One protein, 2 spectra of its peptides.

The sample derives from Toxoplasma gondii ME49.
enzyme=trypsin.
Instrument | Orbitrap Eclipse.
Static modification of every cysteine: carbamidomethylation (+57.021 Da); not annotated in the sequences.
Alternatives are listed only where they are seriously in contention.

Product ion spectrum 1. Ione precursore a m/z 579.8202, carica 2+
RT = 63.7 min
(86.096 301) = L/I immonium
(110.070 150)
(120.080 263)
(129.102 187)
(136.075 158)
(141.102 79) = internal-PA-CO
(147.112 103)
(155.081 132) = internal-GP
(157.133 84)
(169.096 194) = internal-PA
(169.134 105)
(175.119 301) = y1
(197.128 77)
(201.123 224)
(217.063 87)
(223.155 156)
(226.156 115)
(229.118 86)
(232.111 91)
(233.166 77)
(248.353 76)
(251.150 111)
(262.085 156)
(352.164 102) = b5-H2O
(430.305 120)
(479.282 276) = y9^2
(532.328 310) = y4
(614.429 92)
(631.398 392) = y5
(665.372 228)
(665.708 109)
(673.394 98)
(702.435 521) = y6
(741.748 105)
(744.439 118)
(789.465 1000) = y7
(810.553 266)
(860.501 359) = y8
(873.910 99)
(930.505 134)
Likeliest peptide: SGGPASAVMLIR (99%)

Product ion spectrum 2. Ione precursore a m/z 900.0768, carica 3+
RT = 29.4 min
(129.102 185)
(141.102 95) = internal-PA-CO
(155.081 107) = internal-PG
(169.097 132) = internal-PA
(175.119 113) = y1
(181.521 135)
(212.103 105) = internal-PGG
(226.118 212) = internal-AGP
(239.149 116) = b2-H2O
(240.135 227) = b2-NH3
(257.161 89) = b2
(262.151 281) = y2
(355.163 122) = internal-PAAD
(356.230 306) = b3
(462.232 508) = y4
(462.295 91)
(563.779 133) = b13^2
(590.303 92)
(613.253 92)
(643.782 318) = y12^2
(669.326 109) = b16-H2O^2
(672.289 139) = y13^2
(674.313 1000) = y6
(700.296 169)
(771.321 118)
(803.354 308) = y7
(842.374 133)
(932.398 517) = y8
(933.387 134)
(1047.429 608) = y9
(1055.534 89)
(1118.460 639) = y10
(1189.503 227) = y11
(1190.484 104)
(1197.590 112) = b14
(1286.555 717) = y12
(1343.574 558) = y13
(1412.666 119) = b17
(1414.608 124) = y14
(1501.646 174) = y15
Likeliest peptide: QKVPGGSGSGAEAASAGPAADEEPDAESR (99%)

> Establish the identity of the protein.
Suppressor of forked domain-containing protein (TGME49_230010, S8GB64).

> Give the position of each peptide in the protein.
SGGPASAVMLIR (528-539), QKVPGGSGSGAEAASAGPAADEEPDAESR (1004-1032).

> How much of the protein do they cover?
Of 1295 residues, they cover 41 (3%).